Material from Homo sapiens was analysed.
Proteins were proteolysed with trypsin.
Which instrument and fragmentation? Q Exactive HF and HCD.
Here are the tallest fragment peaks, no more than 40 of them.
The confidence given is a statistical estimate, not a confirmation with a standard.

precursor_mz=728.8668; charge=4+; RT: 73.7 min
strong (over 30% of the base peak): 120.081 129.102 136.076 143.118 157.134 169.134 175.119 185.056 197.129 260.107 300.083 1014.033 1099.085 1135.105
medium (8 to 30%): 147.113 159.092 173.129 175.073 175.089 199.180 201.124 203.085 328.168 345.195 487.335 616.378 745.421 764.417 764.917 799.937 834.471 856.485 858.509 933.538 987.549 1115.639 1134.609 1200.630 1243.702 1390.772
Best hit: DSDPVMAGIGEEIAHFQKELEELKAR
Confidence: confident, 99%
Molecular formula: C126H202N34O43S; Precursor error: -0.2 ppm; Share of listed intensity explained: 73%; Cleavages seen: 15 of 25; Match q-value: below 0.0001; Protein match: Nuclear pore complex protein Nup214 (NUP214, P35658); Protein positions: 698-723; Stretches of unproven order: D1-M6, G8-I9, G10-E12, L23-A25
Assigned peaks: {"immonium F": 120.08, "internal PV-CO": 169.13, "a2": 175.07, "internal MA-CO": 175.09, "y1": 175.12, "b2-H2O": 185.06, "internal PV": 197.13, "internal MA": 203.09, "internal MAG": 260.11, "b3-H2O": 300.08, "internal PVM": 328.17, "y4": 487.34, "y5": 616.38, "y6": 745.42, "y12++": 764.42, "y12++ 13C": 764.92, "y13++": 799.94, "y14++": 856.49, "y7": 858.51, "y8": 987.55, "y17++": 1014.03, "y19++": 1099.09, "y9": 1115.64, "y20++": 1134.61, "y20++ 13C": 1135.11, "y10": 1243.70, "y11": 1390.77}